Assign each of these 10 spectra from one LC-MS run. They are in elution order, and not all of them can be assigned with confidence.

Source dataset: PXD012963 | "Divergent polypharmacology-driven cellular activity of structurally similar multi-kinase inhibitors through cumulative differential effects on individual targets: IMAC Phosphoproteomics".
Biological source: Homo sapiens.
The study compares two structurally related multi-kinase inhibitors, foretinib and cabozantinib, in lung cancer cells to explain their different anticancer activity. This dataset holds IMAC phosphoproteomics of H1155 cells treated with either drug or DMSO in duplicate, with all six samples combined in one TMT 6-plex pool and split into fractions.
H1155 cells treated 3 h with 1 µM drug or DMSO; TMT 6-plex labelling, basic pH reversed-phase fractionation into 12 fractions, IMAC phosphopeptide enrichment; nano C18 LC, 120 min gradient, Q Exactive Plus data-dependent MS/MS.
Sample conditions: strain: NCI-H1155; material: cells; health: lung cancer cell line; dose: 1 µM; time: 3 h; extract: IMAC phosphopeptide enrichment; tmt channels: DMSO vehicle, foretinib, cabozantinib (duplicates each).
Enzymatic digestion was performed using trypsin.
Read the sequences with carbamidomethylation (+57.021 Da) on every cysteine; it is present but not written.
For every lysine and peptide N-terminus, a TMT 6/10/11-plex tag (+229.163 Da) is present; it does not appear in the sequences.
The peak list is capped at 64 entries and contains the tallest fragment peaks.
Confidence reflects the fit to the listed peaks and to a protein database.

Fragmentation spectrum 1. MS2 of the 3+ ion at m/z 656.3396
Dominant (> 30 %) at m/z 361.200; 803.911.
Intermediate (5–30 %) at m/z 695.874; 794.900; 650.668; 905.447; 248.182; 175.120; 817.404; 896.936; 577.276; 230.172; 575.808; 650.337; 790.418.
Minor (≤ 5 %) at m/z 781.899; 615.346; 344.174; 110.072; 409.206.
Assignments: 175.120 y1 +R | 361.200 y2 +W | 577.276 y4 +TD | 575.808 y7 2+ +KTD | 615.346 b3 +NRD | 817.404 b5 +SD | 409.206 b5 2+ | 695.874 b8 2+ +KTD | 803.911 b10 2+ +TD | 344.174 y2-NH3 | 794.900 b10-H2O 2+ | 650.337 prec-H2O 3+ | 650.668 prec-NH3 3+ | 230.172 whole tag
First choice: NRDSDKTDTDWR (confidence 90%)
Measured neutral mass: 1965.997 Da

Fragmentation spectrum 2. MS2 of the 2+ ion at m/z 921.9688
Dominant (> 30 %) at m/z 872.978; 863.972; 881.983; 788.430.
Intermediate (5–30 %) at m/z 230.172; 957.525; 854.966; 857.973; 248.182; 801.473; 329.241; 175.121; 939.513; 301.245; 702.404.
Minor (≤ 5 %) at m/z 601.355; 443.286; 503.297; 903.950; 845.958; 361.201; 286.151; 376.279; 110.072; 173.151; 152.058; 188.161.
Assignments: 175.121 y1 +R | 503.297 y4 +SLQ | 788.430 y7 +PST | 329.241 b1 +V | 443.286 b2 +N | 601.355 b4 +GT | 702.404 b5 +T | 801.473 b6 +V | 286.151 y2-NH3 | 957.525 b8-H3PO4 | 301.245 a1 | 872.978 prec-H3PO4 2+ | 230.172 whole tag
First choice: VNGTTVSS[+79.9663]PSTSLQR (confidence 90%) / VNGTTVS[+79.9663]SPSTSLQR (confidence 10%)
Measured neutral mass: 1841.923 Da

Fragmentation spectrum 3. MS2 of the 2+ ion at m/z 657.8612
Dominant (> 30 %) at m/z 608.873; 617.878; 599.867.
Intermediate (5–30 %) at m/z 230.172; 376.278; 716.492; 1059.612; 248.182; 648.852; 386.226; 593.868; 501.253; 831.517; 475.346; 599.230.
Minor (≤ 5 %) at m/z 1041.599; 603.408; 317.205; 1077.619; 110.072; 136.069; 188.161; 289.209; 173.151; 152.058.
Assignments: 376.278 y1 +K | 603.408 y3 +IN | 716.492 y4 +L | 831.517 y5 +D | 317.205 b1 +S | 599.230 b3 +S[+79.9663]D | 386.226 b2-H3PO4 | 501.253 b3-H3PO4 | 289.209 a1 | 608.873 prec-H3PO4 2+ | 648.852 prec-H2O 2+ | 230.172 whole tag
First choice: SS[+79.9663]DLINK (confidence 95%)
Measured neutral mass: 1313.708 Da

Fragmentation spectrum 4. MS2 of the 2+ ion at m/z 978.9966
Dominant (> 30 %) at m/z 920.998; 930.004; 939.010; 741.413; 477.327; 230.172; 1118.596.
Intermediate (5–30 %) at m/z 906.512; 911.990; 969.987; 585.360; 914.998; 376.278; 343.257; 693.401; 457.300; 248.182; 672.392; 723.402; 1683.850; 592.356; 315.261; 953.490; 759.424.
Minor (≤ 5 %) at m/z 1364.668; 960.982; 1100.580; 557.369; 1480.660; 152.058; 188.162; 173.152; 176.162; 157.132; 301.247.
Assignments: 376.278 y1 +K | 477.327 y2 +T | 592.356 y3 +D | 693.401 y4 +T | 906.512 y6 +NV | 1118.596 y8 +PD | 343.257 b1 +L | 457.300 b2 +N | 585.360 b3 +Q | 672.392 b4 +S | 1480.660 b11 | 1100.580 y8-H2O | 741.413 b5-H3PO4 | 953.490 b7-H3PO4 | 315.261 a1 | 557.369 a3 | 930.004 prec-H3PO4 2+ | 969.987 prec-H2O 2+ | 230.172 whole tag
First choice: LNQSS[+79.9663]PDNVTDTK (confidence 99%)
Measured neutral mass: 1955.979 Da

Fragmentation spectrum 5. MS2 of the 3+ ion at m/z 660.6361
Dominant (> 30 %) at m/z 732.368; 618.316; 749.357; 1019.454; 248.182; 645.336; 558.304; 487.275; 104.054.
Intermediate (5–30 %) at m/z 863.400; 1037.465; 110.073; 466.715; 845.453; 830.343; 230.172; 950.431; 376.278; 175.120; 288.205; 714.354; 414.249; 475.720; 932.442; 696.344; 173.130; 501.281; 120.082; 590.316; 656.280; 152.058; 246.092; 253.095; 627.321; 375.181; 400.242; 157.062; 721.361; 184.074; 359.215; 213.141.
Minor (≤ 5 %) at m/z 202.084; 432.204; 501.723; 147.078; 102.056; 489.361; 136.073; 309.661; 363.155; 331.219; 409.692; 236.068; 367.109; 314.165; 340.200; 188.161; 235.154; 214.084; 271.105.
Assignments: 175.120 y1 +R | 288.205 y2 +L | 656.280 y6 | 830.343 y8 +SS | 359.215 b1 +E | 487.275 b2 +Q | 618.316 b3 +M | 749.357 b4 +M | 863.400 b5 +N | 950.431 b6 +S | 1037.465 b7 +S | 414.249 y4-H3PO4 | 501.281 y5-H3PO4 | 558.304 y6-H3PO4 | 645.336 y7-H3PO4 | 363.155 y7-H2O 2+ | 732.368 y8-H3PO4 | 845.453 y9-H3PO4 | 1019.454 b7-H2O | 331.219 a1 | 590.316 a3 | 721.361 a4 | 184.074 NS-H2O internal | 202.084 NS internal | 246.092 MN internal | 102.056 imm E | 104.054 imm M | 230.172 whole tag
First choice: EQMMNSSISSGSGS[+79.9663]LR (confidence 95%)
Measured neutral mass: 1978.886 Da

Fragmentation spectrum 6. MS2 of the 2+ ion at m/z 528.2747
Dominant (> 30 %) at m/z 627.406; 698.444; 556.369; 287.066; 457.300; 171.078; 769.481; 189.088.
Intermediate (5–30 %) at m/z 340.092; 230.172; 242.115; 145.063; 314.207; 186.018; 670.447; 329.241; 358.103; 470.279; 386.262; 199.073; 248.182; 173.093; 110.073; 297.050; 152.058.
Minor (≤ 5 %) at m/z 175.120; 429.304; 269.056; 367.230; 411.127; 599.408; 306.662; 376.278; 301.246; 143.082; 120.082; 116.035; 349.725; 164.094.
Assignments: 186.018 y1 +S[+79.9663] | 287.066 y2 +T | 358.103 y3 +A | 329.241 b1 +V | 386.262 b2 +G | 457.300 b3 +A | 556.369 b4 +V | 627.406 b5 +A | 698.444 b6 +A | 769.481 b7 +A | 189.088 y2-H3PO4 | 269.056 y2-H2O | 340.092 y3-H2O | 411.127 y4-H2O | 301.246 a1 | 429.304 a3 | 599.408 a5 | 670.447 a6 | 143.082 AA internal | 173.093 AT internal | 230.172 whole tag
First choice: VGAVAAATS[+79.9663] (confidence 80%) / VGAVAAAT[+79.9663]S (confidence 15%)
Measured neutral mass: 1054.535 Da

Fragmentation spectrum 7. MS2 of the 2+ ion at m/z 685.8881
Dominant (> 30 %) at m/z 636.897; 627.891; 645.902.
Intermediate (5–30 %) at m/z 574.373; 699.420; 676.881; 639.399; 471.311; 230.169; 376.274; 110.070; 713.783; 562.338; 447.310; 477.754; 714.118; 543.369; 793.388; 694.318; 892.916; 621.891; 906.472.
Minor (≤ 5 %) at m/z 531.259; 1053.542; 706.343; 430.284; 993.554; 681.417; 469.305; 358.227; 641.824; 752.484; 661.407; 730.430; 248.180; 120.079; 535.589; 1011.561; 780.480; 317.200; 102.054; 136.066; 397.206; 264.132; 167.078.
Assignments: 376.274 y1 +K | 574.373 y3 +PT | 661.407 y4 +S | 317.200 b1 +S | 430.284 b2 +L | 543.369 b3 +L | 730.430 y5-H3PO4 | 699.420 b5-H3PO4 | 636.897 prec-H3PO4 2+ | 676.881 prec-H2O 2+ | 230.169 whole tag
First choice: SLLS[+79.9663]SPTK (confidence 85%) / SLLSS[+79.9663]PTK (confidence 10%)
Measured neutral mass: 1369.762 Da

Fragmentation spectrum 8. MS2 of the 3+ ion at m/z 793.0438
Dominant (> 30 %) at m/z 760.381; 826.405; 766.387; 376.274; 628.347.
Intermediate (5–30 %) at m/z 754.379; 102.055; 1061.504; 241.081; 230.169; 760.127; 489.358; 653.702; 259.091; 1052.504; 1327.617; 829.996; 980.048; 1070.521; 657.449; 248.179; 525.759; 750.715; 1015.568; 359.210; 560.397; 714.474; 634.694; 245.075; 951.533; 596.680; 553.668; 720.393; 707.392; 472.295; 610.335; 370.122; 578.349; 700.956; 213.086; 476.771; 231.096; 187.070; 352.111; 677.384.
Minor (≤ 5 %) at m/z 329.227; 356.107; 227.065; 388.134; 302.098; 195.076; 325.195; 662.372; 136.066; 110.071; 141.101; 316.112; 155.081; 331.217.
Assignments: 376.274 y1 +K | 578.349 y3 +AM | 707.392 y4 +E | 1327.617 y9 | 826.405 y12 2+ +PAR | 359.210 b1 +E | 472.295 b2 +I | 525.759 b7 2+ | 628.347 b4-H3PO4 | 476.771 b7-H3PO4 2+ | 331.217 a1 | 760.381 prec-H3PO4 3+ | 325.195 PAR internal | 102.055 imm E | 230.169 whole tag
First choice: EISS[+79.9663]PARPCSFEEAMK (confidence 85%) / EIS[+79.9663]SPARPCSFEEAMK (confidence 15%)
Measured neutral mass: 2376.110 Da

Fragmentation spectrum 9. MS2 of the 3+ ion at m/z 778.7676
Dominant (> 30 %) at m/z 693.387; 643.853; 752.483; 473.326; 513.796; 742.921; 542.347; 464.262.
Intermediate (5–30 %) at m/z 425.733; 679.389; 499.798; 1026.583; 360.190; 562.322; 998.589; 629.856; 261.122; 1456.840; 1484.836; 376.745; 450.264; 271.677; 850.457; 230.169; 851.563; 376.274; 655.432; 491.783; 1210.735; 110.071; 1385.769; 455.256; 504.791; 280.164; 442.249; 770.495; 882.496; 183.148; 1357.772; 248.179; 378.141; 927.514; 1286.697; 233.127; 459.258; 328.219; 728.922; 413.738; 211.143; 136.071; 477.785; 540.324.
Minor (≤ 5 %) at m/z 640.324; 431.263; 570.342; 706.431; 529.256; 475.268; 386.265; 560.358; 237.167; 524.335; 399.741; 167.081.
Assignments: 376.274 y1 +K | 473.326 y2 +P | 237.167 y2 2+ | 640.324 y3 +S[+79.9663] | 850.457 y5 +PL | 425.733 y5 2+ | 475.268 y6 2+ +V | 386.265 b1 +R | 413.738 b5 2+ | 927.514 b6 +T | 464.262 b6 2+ | 1026.583 b7 +V | 513.796 b7 2+ | 562.322 b8 2+ +P | 1286.697 b9 +Y | 643.853 b9 2+ | 1385.769 b10 +V | 693.387 b10 2+ | 1484.836 b11 +V | 742.921 b11 2+ | 542.347 y3-H3PO4 | 271.677 y3-H3PO4 2+ | 655.432 y4-H3PO4 | 328.219 y4-H3PO4 2+ | 752.483 y5-H3PO4 | 376.745 y5-H3PO4 2+ | 1210.735 y9-H3PO4 | 455.256 b6-H2O 2+ | 504.791 b7-H2O 2+ | 882.496 b14-H3PO4 2+ | 998.589 a7 | 1357.772 a10 | 1456.840 a11 | 183.148 PL-CO internal | 211.143 PL internal | 233.127 PY-CO internal | 261.122 PY internal | 360.190 VPY internal | 378.141 PLS[+79.9663] internal | 459.258 VPYV internal | 230.169 whole tag
First choice: RSPQQTVPYVVPLS[+79.9663]PK (confidence 99%)
Measured neutral mass: 2333.281 Da

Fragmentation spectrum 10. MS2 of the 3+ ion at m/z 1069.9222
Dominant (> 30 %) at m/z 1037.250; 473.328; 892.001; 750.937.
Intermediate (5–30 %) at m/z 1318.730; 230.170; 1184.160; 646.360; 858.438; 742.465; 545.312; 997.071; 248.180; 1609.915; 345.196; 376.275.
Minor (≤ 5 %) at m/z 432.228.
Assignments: 376.275 y1 +K | 473.328 y2 +P | 345.196 b1 +D | 432.228 b2 +S | 545.312 b3 +I | 646.360 b4 +T | 858.438 b6 +PD | 750.937 b10 2+ | 892.001 b13 2+ +PGQ | 997.071 b15 2+ +PL | 742.465 y5-H3PO4 | 1609.915 y13-H3PO4 | 230.170 whole tag
First choice: DSITPDIATKPGQPLFLDSIS[+79.9663]PK (confidence 85%) / DSITPDIATKPGQPLFLDS[+79.9663]ISPK (confidence 15%)
Measured neutral mass: 3206.745 Da